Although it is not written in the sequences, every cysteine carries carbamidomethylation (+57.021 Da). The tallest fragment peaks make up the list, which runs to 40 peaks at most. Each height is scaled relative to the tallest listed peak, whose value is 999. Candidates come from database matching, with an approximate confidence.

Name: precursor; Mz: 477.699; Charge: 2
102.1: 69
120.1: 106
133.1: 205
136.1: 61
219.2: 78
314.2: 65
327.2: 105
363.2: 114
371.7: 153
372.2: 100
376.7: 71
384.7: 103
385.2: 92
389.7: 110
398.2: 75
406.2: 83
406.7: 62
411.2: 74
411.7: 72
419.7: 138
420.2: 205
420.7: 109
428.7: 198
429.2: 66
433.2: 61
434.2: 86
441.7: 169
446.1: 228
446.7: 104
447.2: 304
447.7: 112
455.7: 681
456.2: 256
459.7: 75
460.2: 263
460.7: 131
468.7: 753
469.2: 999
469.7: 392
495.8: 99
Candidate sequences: unknown
Neutral mass: 953.383 Da

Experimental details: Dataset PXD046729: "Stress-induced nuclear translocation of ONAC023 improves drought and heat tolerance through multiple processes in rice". Source species: Oryza sativa. Recorded for this sample: strain: Zhonghua 11 (japonica); material: seedlings; extract: anti-FLAG immunoprecipitation, in-gel trypsin digest. MS used: LTQ Orbitrap Velos. Fragment masses are of low resolution, good to about 0.5 m/z.